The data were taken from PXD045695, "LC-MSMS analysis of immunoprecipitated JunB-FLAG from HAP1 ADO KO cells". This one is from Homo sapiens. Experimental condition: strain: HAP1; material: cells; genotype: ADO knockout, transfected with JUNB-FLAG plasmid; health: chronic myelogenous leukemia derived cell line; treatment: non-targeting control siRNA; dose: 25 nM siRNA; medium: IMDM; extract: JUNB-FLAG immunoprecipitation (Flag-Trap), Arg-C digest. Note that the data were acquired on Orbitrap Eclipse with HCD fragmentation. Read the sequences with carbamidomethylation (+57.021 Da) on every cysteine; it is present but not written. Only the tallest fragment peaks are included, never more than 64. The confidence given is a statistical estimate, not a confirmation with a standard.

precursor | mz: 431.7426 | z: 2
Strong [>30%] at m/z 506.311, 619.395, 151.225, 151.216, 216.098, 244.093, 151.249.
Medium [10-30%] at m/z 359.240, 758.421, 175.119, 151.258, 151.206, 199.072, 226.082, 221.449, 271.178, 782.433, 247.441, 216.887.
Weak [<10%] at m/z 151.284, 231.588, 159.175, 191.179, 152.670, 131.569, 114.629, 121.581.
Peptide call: NELFALR
Reliability: 0.75
Close rivals: none of these, probability 0.25
Assignments:
y1	175.119
a2	216.098
b2-H2O	226.082
b2	244.093
y2-NH3	271.178
y3	359.240
y4	506.311
y5	619.395